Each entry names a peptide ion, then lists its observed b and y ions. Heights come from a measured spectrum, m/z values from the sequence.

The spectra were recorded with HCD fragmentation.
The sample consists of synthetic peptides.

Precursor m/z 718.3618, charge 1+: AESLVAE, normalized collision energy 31
<pre>
148.060 | 10.00 [y1]
201.087 | 50.00 [b2]
219.098 | 16.00 [y2]
288.119 | 100.00 [b3]
401.203 | 66.02 [b4]
500.271 | 21.00 [b5]
</pre>

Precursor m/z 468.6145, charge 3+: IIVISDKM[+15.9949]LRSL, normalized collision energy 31
<pre>
132.102 | 5.00 [y1]
219.134 | 1.00 [y2]
227.175 | 28.00 [b2]
326.244 | 3.00 [b3]
375.235 | 4.00 [y3]
382.228 | 6.00 [y6++]
439.742 | 5.00 [y7++]
483.258 | 45.00 [y8++]
488.319 | 6.00 [y4]
539.800 | 46.00 [y9++]
589.334 | 100.00 [y10++]
635.354 | 10.00 [y5]
636.871 | 1.00 [b11++]
645.876 | 25.00 [y11++]
763.449 | 7.00 [y6]
878.476 | 6.00 [y7]
965.508 | 34.01 [y8]
1078.593 | 6.00 [y9]
</pre>

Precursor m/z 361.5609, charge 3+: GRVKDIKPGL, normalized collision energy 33
<pre>
132.102 | 18.01 [y1]
189.123 | 6.00 [y2]
214.130 | 89.01 [b2]
221.150 | 2.00 [b4++]
278.664 | 36.01 [b5++]
286.176 | 100.00 [y3]
313.198 | 23.00 [b3]
335.206 | 2.00 [b6++]
399.253 | 8.00 [b7++]
414.271 | 37.99 [y4]
441.293 | 23.00 [b4]
447.780 | 2.00 [b8++]
476.290 | 4.00 [b9++]
527.355 | 4.00 [y5]
556.320 | 43.99 [b5]
642.382 | 4.00 [y6]
669.404 | 7.00 [b6]
797.499 | 8.00 [b7]
</pre>

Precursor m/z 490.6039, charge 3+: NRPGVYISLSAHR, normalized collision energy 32
<pre>
175.119 | 14.00 [y1]
192.111 | 1.00 [y3++]
235.627 | 5.00 [y4++]
271.151 | 6.00 [b2]
292.169 | 5.00 [y5++]
312.178 | 6.00 [y2]
335.685 | 8.00 [y6++]
344.182 | 5.00 [b6++]
383.215 | 15.00 [y3]
392.227 | 2.00 [y7++]
400.724 | 5.00 [b7++]
425.226 | 6.00 [b4]
444.240 | 6.00 [b8++]
470.247 | 70.02 [y4]
523.293 | 1.00 [y9++]
524.294 | 60.01 [b5]
583.331 | 32.01 [y5]
648.346 | 2.00 [b12++]
670.363 | 100.00 [y6]
687.357 | 96.00 [b6]
783.447 | 15.00 [y7]
800.441 | 12.00 [b7]
887.473 | 13.00 [b8]
946.510 | 2.00 [y8]
1000.557 | 1.00 [b9]
</pre>